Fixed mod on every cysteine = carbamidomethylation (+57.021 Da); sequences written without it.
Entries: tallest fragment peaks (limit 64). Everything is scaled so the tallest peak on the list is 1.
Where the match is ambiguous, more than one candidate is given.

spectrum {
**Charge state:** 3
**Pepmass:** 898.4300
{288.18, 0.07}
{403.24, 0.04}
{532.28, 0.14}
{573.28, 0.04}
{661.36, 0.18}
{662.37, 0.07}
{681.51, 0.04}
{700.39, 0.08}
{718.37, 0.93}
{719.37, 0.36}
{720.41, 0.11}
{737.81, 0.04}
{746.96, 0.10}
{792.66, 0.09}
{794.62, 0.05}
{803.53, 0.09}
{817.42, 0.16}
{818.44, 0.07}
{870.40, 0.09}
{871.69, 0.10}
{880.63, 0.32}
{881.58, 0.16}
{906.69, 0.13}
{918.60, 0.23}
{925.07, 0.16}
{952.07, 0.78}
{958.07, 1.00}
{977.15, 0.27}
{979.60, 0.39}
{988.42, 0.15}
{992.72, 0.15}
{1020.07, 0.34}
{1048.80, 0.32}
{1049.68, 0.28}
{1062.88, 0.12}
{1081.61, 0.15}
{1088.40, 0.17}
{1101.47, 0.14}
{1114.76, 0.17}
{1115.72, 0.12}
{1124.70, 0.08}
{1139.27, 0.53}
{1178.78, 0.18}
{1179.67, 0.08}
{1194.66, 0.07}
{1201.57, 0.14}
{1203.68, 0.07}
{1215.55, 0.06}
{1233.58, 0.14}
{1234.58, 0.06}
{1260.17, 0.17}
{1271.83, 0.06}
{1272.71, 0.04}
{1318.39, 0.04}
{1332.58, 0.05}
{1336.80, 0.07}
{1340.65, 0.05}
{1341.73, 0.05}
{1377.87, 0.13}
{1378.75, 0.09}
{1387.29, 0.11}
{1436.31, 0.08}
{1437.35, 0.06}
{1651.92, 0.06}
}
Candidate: no reliable match

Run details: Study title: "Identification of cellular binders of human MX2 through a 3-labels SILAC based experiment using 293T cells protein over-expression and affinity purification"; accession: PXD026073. Species of origin: Homo sapiens. The sample: strain: 293T; material: cell lysate; extract: streptavidin affinity purification. Protease used: trypsin. Measured on LTQ Orbitrap Velos. Fragment tolerance: 0.5 m/z.